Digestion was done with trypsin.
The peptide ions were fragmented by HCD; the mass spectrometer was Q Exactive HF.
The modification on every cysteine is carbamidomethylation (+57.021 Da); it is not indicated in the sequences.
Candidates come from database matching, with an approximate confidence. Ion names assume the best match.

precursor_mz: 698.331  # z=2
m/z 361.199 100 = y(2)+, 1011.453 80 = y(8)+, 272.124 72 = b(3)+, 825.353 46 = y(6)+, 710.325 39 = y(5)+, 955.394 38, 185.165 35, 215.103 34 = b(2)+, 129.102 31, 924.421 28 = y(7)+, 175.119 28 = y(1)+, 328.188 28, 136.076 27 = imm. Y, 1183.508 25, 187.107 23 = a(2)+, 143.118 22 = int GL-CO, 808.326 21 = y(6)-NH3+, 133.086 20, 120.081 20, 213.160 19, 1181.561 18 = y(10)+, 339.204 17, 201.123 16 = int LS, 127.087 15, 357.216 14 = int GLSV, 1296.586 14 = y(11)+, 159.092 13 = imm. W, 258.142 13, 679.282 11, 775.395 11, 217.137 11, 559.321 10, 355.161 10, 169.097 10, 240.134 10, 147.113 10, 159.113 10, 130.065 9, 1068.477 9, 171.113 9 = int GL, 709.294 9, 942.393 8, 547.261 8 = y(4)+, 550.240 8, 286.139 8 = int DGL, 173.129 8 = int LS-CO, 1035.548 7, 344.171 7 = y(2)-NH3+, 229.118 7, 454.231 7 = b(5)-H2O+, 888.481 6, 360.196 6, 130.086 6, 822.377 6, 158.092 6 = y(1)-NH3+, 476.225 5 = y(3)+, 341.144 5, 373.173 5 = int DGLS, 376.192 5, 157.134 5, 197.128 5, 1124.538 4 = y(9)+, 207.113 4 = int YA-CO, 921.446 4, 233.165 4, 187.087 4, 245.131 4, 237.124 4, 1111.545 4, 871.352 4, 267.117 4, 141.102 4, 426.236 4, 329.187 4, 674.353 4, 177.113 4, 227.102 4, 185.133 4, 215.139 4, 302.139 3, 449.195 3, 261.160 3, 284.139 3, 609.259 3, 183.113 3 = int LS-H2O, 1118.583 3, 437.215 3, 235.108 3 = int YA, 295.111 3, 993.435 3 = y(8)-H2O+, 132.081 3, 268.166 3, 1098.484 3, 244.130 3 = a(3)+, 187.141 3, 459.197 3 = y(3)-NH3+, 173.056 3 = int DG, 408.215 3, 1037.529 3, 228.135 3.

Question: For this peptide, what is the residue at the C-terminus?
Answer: The residue is arginine (R).

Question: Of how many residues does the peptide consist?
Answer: The peptide has 12 residues.

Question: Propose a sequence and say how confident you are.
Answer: VDGLSVDYADWR - 0.99
Probably co-isolated: ADLGVAFDGDFDR, 2+, precursor 699.32. Ions: y(3)+ 437.22, y(5)+ 609.26, b(7)+ 674.35, y(8)+ 942.39, y(10)+ 1098.48